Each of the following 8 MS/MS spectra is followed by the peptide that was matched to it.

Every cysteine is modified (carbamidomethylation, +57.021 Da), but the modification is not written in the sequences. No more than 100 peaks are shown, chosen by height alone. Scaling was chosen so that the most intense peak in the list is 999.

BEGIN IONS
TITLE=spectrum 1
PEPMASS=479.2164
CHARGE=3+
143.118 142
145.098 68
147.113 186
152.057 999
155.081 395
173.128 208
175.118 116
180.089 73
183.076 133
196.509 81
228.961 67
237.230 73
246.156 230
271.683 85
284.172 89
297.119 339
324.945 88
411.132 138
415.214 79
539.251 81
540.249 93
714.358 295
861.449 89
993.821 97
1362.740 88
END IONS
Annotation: 297.119 (b3-H2O+), 714.358 (y6+), 147.113 (y1+), 183.076 (b2-H2O+), 284.172 (y2+), 415.214 (y3+)
Best match: EANMEFGELMHK [high]

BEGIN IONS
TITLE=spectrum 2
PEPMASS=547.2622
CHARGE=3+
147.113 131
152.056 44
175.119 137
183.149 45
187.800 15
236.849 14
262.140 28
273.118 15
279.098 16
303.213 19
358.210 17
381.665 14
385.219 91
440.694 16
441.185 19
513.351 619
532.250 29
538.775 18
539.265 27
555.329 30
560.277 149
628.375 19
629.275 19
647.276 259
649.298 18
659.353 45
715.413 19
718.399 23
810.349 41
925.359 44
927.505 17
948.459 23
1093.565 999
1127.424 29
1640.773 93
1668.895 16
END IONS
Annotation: 513.351 (y4+), 647.276 (b5+), 175.119 (y1+), 925.359 (b7+), 532.250 (b4+), 1127.424 (b9+), 628.375 (y5+), 715.413 (y6+), 303.213 (y2+), 358.210 (y6++)
Best match: RPYDDYDSDPIKR [very high]

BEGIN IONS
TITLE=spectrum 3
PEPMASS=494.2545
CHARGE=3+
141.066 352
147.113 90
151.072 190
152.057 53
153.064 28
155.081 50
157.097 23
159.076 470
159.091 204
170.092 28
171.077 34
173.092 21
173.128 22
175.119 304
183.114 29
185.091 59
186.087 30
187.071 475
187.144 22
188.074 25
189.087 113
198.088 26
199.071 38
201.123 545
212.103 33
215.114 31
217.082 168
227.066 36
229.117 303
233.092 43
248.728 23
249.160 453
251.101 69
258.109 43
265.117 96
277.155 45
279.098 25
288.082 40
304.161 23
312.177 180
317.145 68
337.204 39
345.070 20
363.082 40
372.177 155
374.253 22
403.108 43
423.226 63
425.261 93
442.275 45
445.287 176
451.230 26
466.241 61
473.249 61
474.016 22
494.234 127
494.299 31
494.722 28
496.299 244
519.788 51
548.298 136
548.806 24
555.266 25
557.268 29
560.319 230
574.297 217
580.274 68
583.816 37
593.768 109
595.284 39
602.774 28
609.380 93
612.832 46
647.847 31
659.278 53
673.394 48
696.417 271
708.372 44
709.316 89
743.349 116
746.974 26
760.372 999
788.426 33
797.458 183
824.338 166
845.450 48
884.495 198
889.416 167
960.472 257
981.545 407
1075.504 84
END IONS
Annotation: 187.071 (b2+), 159.076 (a2+), 981.545 (y9+), 175.119 (y1+), 696.417 (y6+), 496.299 (y4+), 884.495 (y8+), 797.458 (y7+), 312.177 (y2+), 548.298 (y11++), 609.380 (y5+), 425.261 (y3+), 519.788 (y10++), 258.109 (b3+), 583.816 (y12++), 212.103 (internal GGP), 647.847 (y14++), 186.087 (internal GAG), 188.074 (b2+ iso1)
Best match: GEAGAGGPSTSLAIHR [very high]

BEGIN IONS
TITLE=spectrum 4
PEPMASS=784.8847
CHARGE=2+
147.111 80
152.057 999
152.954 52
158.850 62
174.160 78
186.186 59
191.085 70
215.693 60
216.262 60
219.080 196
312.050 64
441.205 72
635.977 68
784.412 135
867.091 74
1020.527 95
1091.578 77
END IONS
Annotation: 219.080 (b2+), 1020.527 (y9+), 147.111 (y1+), 1091.578 (y10+), 191.085 (a2+)
Best match: M[+15.9949]ASTAAFVELEQGAK [high]

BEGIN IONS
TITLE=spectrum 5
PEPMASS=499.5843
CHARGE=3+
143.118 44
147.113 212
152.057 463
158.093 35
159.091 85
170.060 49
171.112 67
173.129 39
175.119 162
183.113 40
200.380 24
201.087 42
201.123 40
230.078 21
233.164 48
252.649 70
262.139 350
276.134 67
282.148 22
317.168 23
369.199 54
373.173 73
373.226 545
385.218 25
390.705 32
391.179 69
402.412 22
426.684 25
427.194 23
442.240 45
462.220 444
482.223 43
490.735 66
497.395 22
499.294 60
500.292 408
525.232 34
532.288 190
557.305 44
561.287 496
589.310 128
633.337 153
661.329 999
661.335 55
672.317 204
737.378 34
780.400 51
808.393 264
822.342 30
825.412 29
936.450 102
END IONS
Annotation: 661.329 (b5+), 561.287 (y5+), 462.220 (y4+), 262.139 (y2+), 808.393 (b6+), 147.113 (y1+), 672.317 (y6-NH3+), 532.288 (b4+), 633.337 (a5+), 936.450 (b7+), 373.173 (y3-H2O+), 391.179 (y3+), 276.134 (internal FQ), 171.112 (internal VA), 780.400 (a6+), 143.118 (internal VA-CO), 201.087 (internal AE), 385.218 (b3+)
Best match: VREFEFQVAEDK [very high]

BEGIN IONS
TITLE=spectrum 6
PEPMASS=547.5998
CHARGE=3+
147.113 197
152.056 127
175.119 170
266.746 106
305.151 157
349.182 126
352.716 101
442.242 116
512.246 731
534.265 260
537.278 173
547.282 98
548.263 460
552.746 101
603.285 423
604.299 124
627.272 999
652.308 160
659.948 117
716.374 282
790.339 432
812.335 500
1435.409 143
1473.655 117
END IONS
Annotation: 812.335 (y6+), 603.285 (b5+), 716.374 (b6+), 537.278 (y4+), 175.119 (y1+), 652.308 (y5+)
Best match: FRPSDLLCDQSFR [very high]

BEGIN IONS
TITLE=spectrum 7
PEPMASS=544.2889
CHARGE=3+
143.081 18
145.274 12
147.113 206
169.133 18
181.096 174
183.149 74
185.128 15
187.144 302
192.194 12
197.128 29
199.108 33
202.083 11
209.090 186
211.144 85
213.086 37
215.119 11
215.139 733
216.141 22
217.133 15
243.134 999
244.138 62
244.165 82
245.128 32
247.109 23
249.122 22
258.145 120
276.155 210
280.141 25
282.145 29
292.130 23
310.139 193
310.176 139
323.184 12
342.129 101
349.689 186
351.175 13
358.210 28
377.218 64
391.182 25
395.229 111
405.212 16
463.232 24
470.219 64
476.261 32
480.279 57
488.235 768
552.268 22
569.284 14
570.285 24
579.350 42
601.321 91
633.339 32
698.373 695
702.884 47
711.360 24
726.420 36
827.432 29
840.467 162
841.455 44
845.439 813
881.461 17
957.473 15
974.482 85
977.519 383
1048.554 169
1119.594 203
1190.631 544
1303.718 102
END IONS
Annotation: 1190.631 (y11+), 977.519 (y8+), 147.113 (y1+), 1119.594 (y10+), 310.139 (b3-H2O+), 209.090 (b2-H2O+), 1048.554 (y9+), 840.467 (y7+), 310.176 (y2+), 1303.718 (y12+), 480.279 (y4+), 702.884 (y13++), 579.350 (y5+), 726.420 (y6+), 199.108 (a2+), 280.141 (internal AAH), 351.175 (internal AAAH)
Best match: EPTLAAAHNFVGLYK [very high]

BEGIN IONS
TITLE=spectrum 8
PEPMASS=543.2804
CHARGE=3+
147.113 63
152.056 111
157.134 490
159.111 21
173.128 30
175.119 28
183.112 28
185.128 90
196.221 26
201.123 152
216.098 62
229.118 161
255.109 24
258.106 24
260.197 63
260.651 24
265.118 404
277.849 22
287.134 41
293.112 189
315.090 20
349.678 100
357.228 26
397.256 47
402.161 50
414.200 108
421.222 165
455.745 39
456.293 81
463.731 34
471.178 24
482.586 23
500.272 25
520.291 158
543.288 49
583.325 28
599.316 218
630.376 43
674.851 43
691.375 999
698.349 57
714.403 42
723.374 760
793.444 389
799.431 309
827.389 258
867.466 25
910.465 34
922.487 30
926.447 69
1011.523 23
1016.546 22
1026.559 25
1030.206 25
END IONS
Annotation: 799.431 (y7+), 599.316 (y5+), 229.118 (b2+), 201.123 (a2+), 147.113 (y1+), 260.197 (y2+), 397.256 (y3+), 910.465 (y8-NH3+), 1026.559 (y9+)
Best match: LDTNASVQSISDHLK [very high]

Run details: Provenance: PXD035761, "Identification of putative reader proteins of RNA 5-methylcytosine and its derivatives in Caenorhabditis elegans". Source species: Caenorhabditis elegans. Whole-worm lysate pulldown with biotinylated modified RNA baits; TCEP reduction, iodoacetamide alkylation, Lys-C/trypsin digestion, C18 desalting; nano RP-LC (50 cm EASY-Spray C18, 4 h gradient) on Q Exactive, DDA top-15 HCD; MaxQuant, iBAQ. The proteins were cleaved with trypsin. MS used: Q Exactive. Processing: isotope clusters collapsed and converted to charge 1; other peaks left as measured.